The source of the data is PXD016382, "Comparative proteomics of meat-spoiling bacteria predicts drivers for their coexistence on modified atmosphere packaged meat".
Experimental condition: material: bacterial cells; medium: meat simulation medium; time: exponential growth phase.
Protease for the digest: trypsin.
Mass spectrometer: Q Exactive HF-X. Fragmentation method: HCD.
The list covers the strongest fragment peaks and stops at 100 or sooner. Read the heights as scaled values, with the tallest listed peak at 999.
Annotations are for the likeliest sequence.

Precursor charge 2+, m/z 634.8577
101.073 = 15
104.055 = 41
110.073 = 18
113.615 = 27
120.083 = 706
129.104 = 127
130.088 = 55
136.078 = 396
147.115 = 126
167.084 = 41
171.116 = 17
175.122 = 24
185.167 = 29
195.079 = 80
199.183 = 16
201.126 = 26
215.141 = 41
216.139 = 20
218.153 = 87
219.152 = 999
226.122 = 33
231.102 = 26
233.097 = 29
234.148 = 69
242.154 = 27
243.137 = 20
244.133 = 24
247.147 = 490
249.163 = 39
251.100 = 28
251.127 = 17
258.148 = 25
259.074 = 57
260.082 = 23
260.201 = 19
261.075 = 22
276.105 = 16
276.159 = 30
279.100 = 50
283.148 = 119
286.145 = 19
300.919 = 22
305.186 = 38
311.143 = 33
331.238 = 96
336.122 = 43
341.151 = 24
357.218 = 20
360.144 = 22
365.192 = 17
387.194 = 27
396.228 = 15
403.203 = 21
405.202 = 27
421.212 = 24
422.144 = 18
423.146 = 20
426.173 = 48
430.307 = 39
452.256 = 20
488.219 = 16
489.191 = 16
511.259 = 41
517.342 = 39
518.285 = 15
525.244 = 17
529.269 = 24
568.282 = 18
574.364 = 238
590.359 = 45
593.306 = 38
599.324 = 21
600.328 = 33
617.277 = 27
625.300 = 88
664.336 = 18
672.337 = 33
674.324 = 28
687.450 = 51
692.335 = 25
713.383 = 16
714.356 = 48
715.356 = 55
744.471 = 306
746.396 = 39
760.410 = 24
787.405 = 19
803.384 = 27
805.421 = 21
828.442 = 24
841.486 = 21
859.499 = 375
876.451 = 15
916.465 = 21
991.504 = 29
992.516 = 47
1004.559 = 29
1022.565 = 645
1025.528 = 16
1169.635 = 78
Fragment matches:
mz,ion
147.12,y_1 +K
218.15,y_2 +A
331.24,y_3 +I
430.31,y_4 +V
517.34,y_5 +S
574.36,y_6 +G
687.45,y_7 +L
744.47,y_8 +G
859.50,y_9 +D
1022.57,y_10 +Y
1169.64,y_11 +F
247.15,b_2 +VF
525.24,b_4 +YD
129.10,y_1-H2O
130.09,y_1-NH3
201.13,y_2-NH3
841.49,y_9-H2O
1004.56,y_10-H2O
219.15,a_2
171.12,GL internal
226.12,GSV-H2O internal
244.13,GSV internal
258.15,LGS internal
279.10,YD internal
283.15,FY-CO internal
286.15,DGL internal
311.14,FY internal
336.12,YDG internal
357.22,LGSV internal
426.17,FYD internal
120.08,F immonium
136.08,Y immonium
Candidates:
* VFYDGLGSVIAK (near certain)
Chemical formula: C60H93N13O17 | Calculated monoisotopic mass: 1267.6812 Da | Matched intensity: 73% | Bonds covered: 11 of 11 | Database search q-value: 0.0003 | Source protein: M42 family metallopeptidase (RAK27_07355, A0AAW9JV50)
Another precursor seems to contribute: QM[Oxidation]YIDFFASK (2+, m/z 633.30): y_2 234.15, b_2 276.11, y_3 305.19, y_4 452.26, y_5 599.32, y_6 714.36